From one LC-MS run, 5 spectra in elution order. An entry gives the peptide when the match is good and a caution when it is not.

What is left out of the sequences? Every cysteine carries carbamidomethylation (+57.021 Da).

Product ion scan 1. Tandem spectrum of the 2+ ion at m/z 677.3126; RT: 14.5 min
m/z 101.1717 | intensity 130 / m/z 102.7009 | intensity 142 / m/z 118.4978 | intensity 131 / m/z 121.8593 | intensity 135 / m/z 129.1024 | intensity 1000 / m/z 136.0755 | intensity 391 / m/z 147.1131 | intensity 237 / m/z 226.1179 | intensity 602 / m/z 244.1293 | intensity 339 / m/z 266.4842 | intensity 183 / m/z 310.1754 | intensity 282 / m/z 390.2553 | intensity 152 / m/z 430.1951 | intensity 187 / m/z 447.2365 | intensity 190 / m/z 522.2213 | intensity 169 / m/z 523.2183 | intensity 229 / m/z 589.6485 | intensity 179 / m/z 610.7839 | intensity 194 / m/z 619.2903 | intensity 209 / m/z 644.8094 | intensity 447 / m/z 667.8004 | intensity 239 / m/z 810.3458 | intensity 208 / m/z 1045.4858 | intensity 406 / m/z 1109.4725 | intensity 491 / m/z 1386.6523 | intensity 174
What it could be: {"DKGEIM(+15.99)SEHYK at M+1": "firm"}
Peak assignments:
| m/z | ion |
|---|---|
| 147.11 | y1 |
| 310.18 | y2 |
| 447.24 | y3 |
| 810.35 | y6 |
| 1109.47 | y9 |
| 619.29 | y10++ |
| 244.13 | b2 |
| 430.20 | b4 |
| 522.22 | b9++ |
| 129.10 | y1-H2O |
| 610.78 | y10-NH3++ |
| 226.12 | b2-H2O |
| 644.81 | prec-CH4SO++ |
| 667.80 | prec-H2O++ |
| 136.08 | Y immonium |

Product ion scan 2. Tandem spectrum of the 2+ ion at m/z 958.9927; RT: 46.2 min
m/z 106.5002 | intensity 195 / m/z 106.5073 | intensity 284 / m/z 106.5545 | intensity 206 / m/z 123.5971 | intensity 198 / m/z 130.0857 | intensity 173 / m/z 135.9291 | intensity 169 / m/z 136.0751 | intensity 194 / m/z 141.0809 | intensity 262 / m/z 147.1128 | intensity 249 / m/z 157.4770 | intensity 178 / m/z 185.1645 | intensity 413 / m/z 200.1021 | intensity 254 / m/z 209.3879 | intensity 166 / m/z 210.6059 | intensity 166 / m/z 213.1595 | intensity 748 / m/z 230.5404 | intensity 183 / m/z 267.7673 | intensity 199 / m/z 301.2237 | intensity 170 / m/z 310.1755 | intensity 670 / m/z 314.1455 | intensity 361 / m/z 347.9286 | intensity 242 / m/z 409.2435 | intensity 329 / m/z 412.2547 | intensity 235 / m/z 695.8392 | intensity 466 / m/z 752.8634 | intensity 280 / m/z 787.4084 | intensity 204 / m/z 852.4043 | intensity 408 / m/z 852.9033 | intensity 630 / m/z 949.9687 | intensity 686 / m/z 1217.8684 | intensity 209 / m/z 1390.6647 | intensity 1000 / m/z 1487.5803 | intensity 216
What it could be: {"IVAQNPTGHTCTVQVYK at M+1": "good"}
Peak assignments:
| m/z | ion |
|---|---|
| 147.11 | y1 |
| 310.18 | y2 |
| 409.24 | y3 |
| 1390.66 | y12 |
| 695.84 | y12++ |
| 752.86 | y13++ |
| 852.40 | y15++ |
| 213.16 | b2 |
| 412.25 | b4 |
| 130.09 | y1-NH3 |
| 185.16 | a2 |
| 949.97 | prec-NH3++ |
| 200.10 | internal-AQ |
| 314.15 | internal-AQN |
| 136.08 | Y immonium |
| 852.90 | y15++ 13C |

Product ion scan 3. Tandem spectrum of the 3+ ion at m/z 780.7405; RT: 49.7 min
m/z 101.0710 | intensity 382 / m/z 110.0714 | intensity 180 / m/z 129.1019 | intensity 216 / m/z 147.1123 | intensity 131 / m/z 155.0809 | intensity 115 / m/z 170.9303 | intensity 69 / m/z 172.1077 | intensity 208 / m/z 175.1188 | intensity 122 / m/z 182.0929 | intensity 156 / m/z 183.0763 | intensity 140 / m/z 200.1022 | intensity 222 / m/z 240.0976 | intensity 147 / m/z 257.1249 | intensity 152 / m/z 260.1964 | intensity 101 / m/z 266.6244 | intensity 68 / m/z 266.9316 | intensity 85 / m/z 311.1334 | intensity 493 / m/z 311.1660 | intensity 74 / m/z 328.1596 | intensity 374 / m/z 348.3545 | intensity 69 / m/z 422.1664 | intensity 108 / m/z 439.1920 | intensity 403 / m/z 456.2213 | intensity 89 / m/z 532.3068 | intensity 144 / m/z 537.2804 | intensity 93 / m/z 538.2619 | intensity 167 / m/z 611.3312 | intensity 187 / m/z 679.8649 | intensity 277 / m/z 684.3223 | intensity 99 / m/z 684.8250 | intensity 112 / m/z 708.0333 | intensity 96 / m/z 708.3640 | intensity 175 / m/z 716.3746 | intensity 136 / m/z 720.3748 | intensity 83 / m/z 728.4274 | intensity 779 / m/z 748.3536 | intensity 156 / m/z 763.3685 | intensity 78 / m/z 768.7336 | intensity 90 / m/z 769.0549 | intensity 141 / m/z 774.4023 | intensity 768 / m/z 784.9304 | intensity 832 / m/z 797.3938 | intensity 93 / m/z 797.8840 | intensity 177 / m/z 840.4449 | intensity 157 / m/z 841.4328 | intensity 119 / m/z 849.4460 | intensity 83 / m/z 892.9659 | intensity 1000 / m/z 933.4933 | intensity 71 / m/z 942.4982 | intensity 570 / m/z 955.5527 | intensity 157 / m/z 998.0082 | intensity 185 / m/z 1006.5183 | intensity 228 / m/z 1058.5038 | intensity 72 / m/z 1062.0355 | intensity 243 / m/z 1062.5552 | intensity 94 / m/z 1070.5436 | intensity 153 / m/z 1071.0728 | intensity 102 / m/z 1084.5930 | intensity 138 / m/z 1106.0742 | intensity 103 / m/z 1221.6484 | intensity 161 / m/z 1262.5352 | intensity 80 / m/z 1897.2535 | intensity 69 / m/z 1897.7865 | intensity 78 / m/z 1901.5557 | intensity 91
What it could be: {"QAQQVSEPLHHEQVPVSGQLK at M+1": "firm"}
Peak assignments:
| m/z | ion |
|---|---|
| 147.11 | y1 |
| 260.20 | y2 |
| 532.31 | y5 |
| 728.43 | y7 |
| 955.55 | y9 |
| 1084.59 | y10 |
| 1221.65 | y11 |
| 611.33 | y11++ |
| 679.86 | y12++ |
| 784.93 | y14++ |
| 849.45 | y15++ |
| 892.97 | y16++ |
| 942.50 | y17++ |
| 1006.52 | y18++ |
| 1070.54 | y19++ |
| 1106.07 | y20++ |
| 200.10 | b2 |
| 328.16 | b3 |
| 456.22 | b4 |
| 129.10 | y1-H2O |
| 840.44 | y15-H2O++ |
| 933.49 | y17-H2O++ |
| 998.01 | y18-NH3++ |
| 1062.04 | y19-NH3++ |
| 182.09 | b2-H2O |
| 183.08 | b2-NH3 |
| 311.13 | b3-NH3 |
| 439.19 | b4-NH3 |
| 537.28 | b5-H2O |
| 538.26 | b5-NH3 |
| 684.32 | b12-NH3++ |
| 748.35 | b13-NH3++ |
| 797.39 | b14-H2O++ |
| 797.88 | b14-NH3++ |
| 101.07 | a1 |
| 172.11 | a2 |
| 774.40 | prec-H2O+++ |
| 257.12 | internal-QQ |
| 110.07 | H immonium |
| 684.83 | b12-NH3++ 13C |

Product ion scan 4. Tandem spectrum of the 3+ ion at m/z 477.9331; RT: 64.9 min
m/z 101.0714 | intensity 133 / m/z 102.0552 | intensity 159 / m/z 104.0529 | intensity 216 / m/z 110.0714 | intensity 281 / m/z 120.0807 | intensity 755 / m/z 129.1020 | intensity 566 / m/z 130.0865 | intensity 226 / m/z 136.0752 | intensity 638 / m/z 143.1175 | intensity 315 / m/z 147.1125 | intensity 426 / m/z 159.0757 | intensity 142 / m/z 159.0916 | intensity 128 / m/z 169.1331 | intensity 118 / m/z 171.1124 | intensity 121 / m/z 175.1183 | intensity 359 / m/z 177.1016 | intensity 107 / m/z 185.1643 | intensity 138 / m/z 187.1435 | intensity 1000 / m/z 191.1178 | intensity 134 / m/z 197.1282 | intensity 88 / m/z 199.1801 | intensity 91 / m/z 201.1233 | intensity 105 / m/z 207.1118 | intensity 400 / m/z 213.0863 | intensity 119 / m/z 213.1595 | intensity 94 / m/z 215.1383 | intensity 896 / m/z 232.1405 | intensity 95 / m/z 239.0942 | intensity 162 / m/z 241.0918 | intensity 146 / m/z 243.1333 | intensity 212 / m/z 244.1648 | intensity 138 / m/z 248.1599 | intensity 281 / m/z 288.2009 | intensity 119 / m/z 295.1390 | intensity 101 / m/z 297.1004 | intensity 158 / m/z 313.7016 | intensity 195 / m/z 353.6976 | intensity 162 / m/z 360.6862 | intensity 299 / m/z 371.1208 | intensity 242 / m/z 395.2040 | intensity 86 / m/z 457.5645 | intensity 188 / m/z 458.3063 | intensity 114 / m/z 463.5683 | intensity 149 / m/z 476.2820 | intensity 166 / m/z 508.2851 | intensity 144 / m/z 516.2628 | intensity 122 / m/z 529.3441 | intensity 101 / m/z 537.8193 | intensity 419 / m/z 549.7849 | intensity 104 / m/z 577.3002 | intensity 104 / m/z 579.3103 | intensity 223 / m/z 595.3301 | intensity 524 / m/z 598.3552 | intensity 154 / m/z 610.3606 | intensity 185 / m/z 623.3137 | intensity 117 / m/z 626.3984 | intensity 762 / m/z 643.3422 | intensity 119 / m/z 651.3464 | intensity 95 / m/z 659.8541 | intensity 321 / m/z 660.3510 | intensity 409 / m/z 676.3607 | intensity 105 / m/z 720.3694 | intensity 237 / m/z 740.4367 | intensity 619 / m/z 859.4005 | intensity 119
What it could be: {"LEDLRIP(+15.99)PAYTK": "tentative", "LEDLRIPP(+15.99)AYTK": "speculative"}
The doubt is over which residue is modified.
Peak assignments (top candidate):
| m/z | ion |
|---|---|
| 147.11 | y1 |
| 248.16 | y2 |
| 579.31 | y5 |
| 537.82 | y9++ |
| 595.33 | y10++ |
| 659.85 | y11++ |
| 243.13 | b2 |
| 740.44 | b6 |
| 643.34 | b11++ |
| 129.10 | y1-H2O |
| 130.09 | y1-NH3 |
| 651.35 | y11-NH3++ |
| 215.14 | a2 |
| 102.06 | E immonium |
| 136.08 | Y immonium |
| 660.35 | y11++ 13C |

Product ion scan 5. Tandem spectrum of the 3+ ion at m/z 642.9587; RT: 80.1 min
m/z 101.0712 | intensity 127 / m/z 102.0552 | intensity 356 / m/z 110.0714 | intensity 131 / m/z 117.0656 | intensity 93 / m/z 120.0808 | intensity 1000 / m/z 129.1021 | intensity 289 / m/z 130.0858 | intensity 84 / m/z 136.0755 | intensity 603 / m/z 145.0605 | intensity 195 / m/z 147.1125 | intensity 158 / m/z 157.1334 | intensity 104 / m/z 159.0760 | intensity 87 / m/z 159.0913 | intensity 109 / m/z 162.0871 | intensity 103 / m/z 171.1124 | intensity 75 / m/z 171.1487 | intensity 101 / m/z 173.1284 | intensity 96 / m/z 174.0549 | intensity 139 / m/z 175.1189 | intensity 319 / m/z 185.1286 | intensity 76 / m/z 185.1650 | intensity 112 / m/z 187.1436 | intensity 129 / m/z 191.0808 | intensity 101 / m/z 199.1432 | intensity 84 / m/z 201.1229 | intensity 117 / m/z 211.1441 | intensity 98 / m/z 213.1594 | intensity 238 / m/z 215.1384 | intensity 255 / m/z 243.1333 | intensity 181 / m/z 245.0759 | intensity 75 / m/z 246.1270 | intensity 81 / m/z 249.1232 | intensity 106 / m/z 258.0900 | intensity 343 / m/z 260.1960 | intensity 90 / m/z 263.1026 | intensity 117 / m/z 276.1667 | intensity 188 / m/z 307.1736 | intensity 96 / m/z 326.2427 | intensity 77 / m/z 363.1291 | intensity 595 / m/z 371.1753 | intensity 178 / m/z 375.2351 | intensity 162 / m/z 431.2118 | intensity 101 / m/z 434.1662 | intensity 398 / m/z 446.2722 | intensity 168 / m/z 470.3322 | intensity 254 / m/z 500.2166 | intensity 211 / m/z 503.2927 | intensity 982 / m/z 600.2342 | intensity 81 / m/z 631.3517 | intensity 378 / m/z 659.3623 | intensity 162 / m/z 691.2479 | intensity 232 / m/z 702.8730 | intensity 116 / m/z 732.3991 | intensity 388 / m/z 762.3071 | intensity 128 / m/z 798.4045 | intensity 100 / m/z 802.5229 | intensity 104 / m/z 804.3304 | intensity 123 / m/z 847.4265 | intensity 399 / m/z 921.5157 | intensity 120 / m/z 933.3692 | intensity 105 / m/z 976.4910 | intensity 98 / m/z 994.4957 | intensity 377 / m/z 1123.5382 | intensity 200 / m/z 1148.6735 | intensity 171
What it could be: {"SGW(+31.99)APCIEFDTQGAVTR": "good"}
Peak assignments:
| m/z | ion |
|---|---|
| 175.12 | y1 |
| 276.17 | y2 |
| 375.24 | y3 |
| 446.27 | y4 |
| 503.29 | y5 |
| 631.35 | y6 |
| 732.40 | y7 |
| 847.43 | y8 |
| 994.50 | y9 |
| 1123.54 | y10 |
| 145.06 | b2 |
| 363.13 | b3 |
| 434.17 | b4 |
| 691.25 | b6 |
| 804.33 | b7 |
| 933.37 | b8 |
| 307.17 | y6-H2O++ |
| 976.49 | y9-H2O |
| 117.07 | a2 |
| 171.11 | internal-AV |
| 173.13 | internal-VT-CO |
| 201.12 | internal-VT |
| 215.14 | internal-IE-CO |
| 243.13 | internal-IE |
| 258.09 | internal-PC |
| 263.10 | internal-FD |
| 371.18 | internal-PCI |
| 500.22 | internal-PCIE |
| 762.31 | internal-PCIEFD |
| 101.07 | Q immonium |
| 102.06 | E immonium |
| 120.08 | F immonium |
| 159.09 | W immonium |

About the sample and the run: Taxonomy: Marchantia polymorpha. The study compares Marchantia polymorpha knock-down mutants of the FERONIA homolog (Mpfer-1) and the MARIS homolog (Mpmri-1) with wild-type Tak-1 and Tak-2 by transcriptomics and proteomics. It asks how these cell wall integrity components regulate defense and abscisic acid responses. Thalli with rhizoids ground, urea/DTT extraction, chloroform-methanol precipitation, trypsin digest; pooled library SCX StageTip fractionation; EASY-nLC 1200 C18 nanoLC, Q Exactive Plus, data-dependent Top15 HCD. Experimental condition: run type: fraction series; material: thallus with rhizoids; pooled conditions: Tak-1, Tak-2, Mpfer-1, Mpmri-1; extract: strong cation exchange fractionation; fraction: SCX fraction 8. Digestion was done with trypsin. Acquisition: HCD on Q Exactive Plus.